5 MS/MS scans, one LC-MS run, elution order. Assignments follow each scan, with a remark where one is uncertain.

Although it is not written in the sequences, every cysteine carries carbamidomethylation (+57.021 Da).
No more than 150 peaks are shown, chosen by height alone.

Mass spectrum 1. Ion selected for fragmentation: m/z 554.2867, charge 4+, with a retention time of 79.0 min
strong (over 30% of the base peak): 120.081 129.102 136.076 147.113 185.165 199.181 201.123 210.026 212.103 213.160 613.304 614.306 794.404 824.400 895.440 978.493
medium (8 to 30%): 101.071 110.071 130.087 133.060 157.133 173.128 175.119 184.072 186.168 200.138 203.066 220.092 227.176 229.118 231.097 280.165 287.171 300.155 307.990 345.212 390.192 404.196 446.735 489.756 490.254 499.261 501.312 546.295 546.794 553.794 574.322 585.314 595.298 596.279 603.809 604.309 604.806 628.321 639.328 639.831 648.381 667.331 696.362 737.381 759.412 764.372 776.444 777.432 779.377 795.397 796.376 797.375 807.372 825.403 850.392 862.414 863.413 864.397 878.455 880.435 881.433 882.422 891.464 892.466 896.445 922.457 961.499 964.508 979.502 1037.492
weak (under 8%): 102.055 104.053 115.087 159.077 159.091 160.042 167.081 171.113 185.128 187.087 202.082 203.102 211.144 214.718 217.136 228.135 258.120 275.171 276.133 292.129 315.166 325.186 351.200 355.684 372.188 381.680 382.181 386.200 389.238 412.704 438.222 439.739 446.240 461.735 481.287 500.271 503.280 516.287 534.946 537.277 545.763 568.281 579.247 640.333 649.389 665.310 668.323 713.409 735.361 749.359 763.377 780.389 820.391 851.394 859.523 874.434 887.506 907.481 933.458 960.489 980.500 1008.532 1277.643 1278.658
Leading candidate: LRDNNPNIADLSDQFRPTK
Assignment confidence: 0.99
Also possible: nothing close
Mods: none; Share of listed intensity explained: 38%; Order not shown by the fragments: L1-N4, P17-T18
Peak identities: 613.304 b5, 129.102 y1-H2O, 978.493 y8, 824.400 b7, 614.306 b5+i, 120.081 immonium F, 147.113 y1, 639.328 y11^2, 596.279 b5-NH3, 979.502 y8+i, 546.295 y9^2, 603.809 y10^2, 639.831 y11^2+i, 776.444 y6, 825.403 b7+i, 891.464 y7, 489.756 y8^2, 648.381 y5, 499.261 b4, 130.087 y1-NH3, 345.212 y3, 807.372 b7-NH3, 604.309 y10^2+i, 300.155 int. IAD, 892.466 y7+i, 546.794 y9^2+i, 404.196 b7-NH3^2, 595.298 b5-H2O, 490.254 y8^2+i, 759.412 y6-NH3, 101.071 immonium Q, 501.312 y4, 961.499 y8-H2O+i, 604.806 y10^2+2i, 649.389 y5+i, 355.684 b6^2, 325.186 int. PNI, 1008.532 b9, 960.489 y8-H2O, 446.240 y7^2, 640.333 y11^2+2i, 874.434 y7-NH3, 1277.643 y11, 980.500 y8+2i, 412.704 b7^2

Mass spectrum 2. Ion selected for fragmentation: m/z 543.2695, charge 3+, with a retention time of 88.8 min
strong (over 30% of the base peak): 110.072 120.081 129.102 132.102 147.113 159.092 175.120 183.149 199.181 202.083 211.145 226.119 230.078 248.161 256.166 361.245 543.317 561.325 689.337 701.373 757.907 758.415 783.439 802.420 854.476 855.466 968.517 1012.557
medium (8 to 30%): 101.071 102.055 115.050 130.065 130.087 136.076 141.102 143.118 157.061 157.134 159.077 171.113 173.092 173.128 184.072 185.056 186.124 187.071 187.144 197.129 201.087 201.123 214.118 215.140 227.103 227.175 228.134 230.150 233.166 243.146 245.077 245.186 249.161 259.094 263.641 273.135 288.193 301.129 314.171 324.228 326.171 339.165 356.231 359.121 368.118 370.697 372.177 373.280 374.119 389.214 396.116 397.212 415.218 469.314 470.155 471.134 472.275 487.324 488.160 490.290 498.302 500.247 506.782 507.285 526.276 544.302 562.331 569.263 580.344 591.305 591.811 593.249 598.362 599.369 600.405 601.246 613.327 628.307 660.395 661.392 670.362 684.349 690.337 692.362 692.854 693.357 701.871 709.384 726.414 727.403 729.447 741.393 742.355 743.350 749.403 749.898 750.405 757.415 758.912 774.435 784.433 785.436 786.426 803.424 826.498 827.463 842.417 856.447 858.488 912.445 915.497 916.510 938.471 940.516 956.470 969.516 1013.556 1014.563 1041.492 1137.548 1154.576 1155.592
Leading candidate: GGNSNWPILYHVDR
Assignment confidence: 0.90
Also possible: nothing close
Mods: none; Share of listed intensity explained: 15%; Order not shown by the fragments: N3-W6, V12-D13
Peak identities: 802.420 y6, 159.092 immonium W, 1012.557 y8, 175.120 y1, 689.337 y5, 110.072 immonium H, 136.076 immonium Y, 1013.556 y8+i, 526.276 y4, 803.424 y6+i, 507.285 y8^2+i, 506.782 y8^2, 915.497 y7, 389.214 y3, 591.305 y9-NH3^2, 690.337 y5+i, 591.811 y9-NH3^2+i, 115.050 b2, 1014.563 y8+2i, 263.641 y4^2
Looks chimeric with: LLDRLDGANVAELTK (3+), giving 147.113 y1, 227.175 b2, 248.161 y2, 361.245 y3, 490.290 y4, 498.302 b4, 561.325 y5, 660.395 y6, 726.414 b6, 774.435 y7, 783.439 b7, 854.476 b8, 968.517 b9

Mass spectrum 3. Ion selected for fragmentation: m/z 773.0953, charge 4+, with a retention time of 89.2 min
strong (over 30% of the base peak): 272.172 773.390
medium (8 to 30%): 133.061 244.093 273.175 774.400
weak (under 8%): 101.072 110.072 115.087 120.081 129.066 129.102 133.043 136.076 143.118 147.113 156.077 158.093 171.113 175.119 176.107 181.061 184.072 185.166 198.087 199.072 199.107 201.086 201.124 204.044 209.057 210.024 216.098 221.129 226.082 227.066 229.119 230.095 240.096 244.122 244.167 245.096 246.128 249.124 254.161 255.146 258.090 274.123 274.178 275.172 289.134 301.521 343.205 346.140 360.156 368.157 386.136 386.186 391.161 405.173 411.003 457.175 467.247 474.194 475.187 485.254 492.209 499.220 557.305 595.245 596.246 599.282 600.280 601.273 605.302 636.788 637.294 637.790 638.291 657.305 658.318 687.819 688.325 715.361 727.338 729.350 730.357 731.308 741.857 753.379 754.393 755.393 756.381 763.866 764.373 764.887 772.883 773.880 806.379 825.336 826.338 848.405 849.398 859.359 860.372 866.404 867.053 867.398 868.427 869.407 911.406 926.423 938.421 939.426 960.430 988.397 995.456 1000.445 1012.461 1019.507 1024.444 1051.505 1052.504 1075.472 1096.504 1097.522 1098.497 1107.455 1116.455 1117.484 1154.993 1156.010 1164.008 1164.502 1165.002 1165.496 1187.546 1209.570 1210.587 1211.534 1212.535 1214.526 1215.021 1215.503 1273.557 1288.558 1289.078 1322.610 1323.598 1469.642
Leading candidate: DQFTPCKVDGSDEQCLITEHGDLGDPR
Assignment confidence: 0.90
Also possible: nothing close
Mods: only the fixed ones; Share of listed intensity explained: 48%; Order not shown by the fragments: D1-Q2, P5-Q14, C15-L16, E19-H20, G21-D22, L23-D25
Peak identities: 272.172 y2, 244.093 b2, 273.175 y2+i, 175.119 y1, 227.066 b2-NH3, 391.161 b3, 386.186 int. PCK, 258.090 int. PC, 600.280 int. PCKVD, 1096.504 y10, 120.081 immonium F, 226.082 b2-H2O, 110.072 immonium H, 492.209 b4, 133.043 immonium C(cam), 171.113 int. LG, 249.124 int. FT, 216.098 a2, 485.254 int. PCKV, 729.350 y7, 245.096 b2+i, 255.146 y2-NH3, 289.134 int. CK, 221.129 int. FT-CO, 254.161 y2-H2O, 246.128 int. CL-CO, 995.456 y9, 230.095 int. PC-CO, 730.357 y7+i, 199.107 int. TP, 557.305 y5, 657.305 int. PCKVDG, 101.072 immonium Q, 274.123 int. CL, 605.302 y11^2, 143.118 int. LG-CO, 475.187 b4-NH3, 368.157 int. TEH, 274.178 y2+2i, 201.124 int. DL-CO, 731.308 b13-H2O^2, 848.405 y8-H2O, 474.194 b4-H2O, 229.119 int. DL, 741.857 y13^2, 158.093 y1-NH3

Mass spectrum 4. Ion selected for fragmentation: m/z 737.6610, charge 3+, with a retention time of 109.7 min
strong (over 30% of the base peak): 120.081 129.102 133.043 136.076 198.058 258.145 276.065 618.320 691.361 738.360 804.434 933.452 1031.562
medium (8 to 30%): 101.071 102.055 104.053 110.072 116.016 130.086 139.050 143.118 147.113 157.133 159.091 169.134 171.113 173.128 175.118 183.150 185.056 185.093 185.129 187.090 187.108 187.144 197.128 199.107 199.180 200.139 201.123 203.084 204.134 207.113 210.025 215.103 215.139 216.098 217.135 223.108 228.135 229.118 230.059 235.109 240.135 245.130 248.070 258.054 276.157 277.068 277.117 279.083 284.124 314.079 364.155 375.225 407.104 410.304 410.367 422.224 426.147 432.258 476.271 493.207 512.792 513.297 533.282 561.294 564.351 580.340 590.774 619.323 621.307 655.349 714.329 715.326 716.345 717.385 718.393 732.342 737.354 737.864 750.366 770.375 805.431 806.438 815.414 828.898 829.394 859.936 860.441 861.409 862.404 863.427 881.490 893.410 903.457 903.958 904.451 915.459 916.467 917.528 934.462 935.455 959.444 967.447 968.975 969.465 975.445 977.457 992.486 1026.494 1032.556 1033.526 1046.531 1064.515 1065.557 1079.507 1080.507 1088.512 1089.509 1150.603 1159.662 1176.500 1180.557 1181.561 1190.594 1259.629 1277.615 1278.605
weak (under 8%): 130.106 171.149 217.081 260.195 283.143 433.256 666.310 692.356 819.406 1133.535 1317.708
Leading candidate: MM(ox)FESFELTSELEKECGK
Assignment confidence: 0.60
Also possible: M(ox)MFESFELTSELEKECGK [0.40]
Peak identities (top candidate): 129.102 y1-H2O, 120.081 immonium F, 133.043 immonium C(cam), 147.113 y1, 187.108 y2-NH3, 104.053 immonium M, 863.427 y7, 279.083 b2, 975.445 y8-NH3, 130.086 y1-NH3, 992.486 y8, 1180.557 y10, 102.055 immonium E, 1181.561 y10+i, 1080.507 y9+i, 828.898 y14^2, 493.207 y4, 1079.507 y9, 621.307 y5, 732.342 y6-H2O, 590.774 y10^2, 204.134 y2, 893.410 y15^2, 426.147 b3, 829.394 y14^2+i, 130.106 y1-H2O+i
Looks chimeric with: CDMSSEDDIKNLINTTVEK (3+), giving 276.065 b2, 276.157 y2, 375.225 y3, 407.104 b3, 476.271 y4, 691.361 y6, 917.528 y8, 1159.662 y10

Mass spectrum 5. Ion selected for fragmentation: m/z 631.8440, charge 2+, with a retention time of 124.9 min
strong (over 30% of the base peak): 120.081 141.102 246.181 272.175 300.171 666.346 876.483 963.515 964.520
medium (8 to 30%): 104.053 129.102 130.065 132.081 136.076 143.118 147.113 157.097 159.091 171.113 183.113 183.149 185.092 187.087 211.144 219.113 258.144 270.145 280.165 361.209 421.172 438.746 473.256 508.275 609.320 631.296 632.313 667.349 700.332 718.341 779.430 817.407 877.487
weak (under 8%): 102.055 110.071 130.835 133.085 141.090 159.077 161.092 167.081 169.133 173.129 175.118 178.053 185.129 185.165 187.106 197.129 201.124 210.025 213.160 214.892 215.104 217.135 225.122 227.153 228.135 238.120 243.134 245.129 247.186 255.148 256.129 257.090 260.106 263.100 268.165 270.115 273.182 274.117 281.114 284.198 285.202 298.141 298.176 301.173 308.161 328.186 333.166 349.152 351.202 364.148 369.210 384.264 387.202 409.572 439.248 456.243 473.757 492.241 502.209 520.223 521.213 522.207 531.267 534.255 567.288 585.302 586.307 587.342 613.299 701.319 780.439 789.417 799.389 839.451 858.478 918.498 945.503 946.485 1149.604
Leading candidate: LWSPIGTFDVK
Assignment confidence: 0.99
Also possible: nothing close
Mods: none; Share of listed intensity explained: 57%; Order not shown by the fragments: none
Peak identities: 272.175 a2, 963.515 y9, 876.483 y8, 666.346 y6, 300.171 b2, 120.081 immonium F, 246.181 y2, 964.520 y9+i, 877.487 y8+i, 159.091 immonium W, 183.149 int. PI-CO, 779.430 y7, 129.102 y1-H2O, 147.113 y1, 171.113 int. IG, 667.349 y6+i, 421.172 int. GTFD, 157.097 int. SP-CO, 508.275 y4, 438.746 y8^2, 361.209 y3, 143.118 int. IG-CO, 473.256 y9-H2O^2, 211.144 int. PI, 609.320 y5, 185.092 int. SP, 280.165 int. SPI-H2O, 945.503 y9-H2O, 780.439 y7+i, 298.176 int. SPI, 301.173 b2+i, 369.210 int. PIGT, 387.202 b3, 159.077 int. GT, 274.117 int. WS, 187.106 int. DV-CO, 946.485 y9-NH3, 439.248 y8^2+i, 858.478 y8-H2O, 473.757 y9-H2O^2+i, 247.186 y2+i, 364.148 int. TFD, 1149.604 y10, 167.081 int. SP-H2O, 215.104 int. DV, 268.165 int. PIG

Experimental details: Organism: Dreissena rostriformis bugensis. Quagga mussels (Dreissena bugensis) were exposed for nine days to microplastic particles of polyamide, polyethylene terephthalate, polystyrene or polylactic acid, or to ground mussel shell as a natural particle control. Behaviour, antioxidant enzyme activity and the digestive gland proteome were compared between exposure groups. Proteolysis: trypsin. The data come from Q Exactive HF-X.